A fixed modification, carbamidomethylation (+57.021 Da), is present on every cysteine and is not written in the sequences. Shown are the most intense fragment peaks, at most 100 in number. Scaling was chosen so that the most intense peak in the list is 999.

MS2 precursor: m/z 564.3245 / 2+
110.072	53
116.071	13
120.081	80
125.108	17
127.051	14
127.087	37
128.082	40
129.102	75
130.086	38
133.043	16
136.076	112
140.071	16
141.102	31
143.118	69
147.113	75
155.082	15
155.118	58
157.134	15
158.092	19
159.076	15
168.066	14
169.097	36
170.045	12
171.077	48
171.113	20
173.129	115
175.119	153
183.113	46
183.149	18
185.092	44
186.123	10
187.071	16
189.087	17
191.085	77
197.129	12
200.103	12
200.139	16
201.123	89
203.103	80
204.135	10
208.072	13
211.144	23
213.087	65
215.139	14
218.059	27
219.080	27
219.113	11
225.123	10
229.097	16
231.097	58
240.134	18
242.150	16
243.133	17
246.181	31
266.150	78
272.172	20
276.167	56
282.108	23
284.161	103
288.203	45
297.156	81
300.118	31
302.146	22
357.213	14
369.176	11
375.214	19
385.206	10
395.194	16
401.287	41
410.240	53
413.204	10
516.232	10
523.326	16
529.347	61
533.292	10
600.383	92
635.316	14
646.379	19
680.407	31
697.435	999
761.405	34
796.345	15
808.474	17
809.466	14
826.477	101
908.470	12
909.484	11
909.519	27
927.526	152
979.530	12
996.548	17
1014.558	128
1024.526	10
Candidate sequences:
#1 LSTEPAQLIR - very high
Formula: C49H86N14O16 | Explained intensity: 62% | Cleavages seen: 9 of 9 | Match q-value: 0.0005 | Observed mass: 1126.634 Da | Order not shown by the fragments: none
What each peak is:
PA-CO internal	141.102
y(1)-NH3	158.092
PA internal	169.097
ST-H2O internal	171.077
a(2)	173.129
y(1)	175.119
b(2)-H2O	183.113
ST internal	189.087
AQ internal	200.103
b(2)	201.123
TE-CO internal	203.103
TE-H2O internal	213.087
TE internal	231.097
QL internal	242.150
b(3)-H2O	284.161
y(2)	288.203
PAQ internal	297.156
y(3)	401.287
PAQL internal	410.240
b(4)-H2O	413.204
PAQLI internal	523.326
y(4)	529.347
y(5)	600.383
y(6)-NH3	680.407
y(6)	697.435
y(7)-H2O	808.474
y(7)	826.477
y(8)-H2O	909.519
y(8)	927.526
y(9)-H2O	996.548
y(9)	1014.558

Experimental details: Organisms in this study: Spodoptera frugiperda and Trichoplusia ni. Recorded for this sample: strain: Sf21; material: cells; extract: tryptic peptides, high pH reversed-phase prefractionated; method: MaxQuant Andromeda peak list, HCD FTMS. Digestion of the proteins employed trypsin. The software merged each recognised isotope cluster into one peak at charge 1.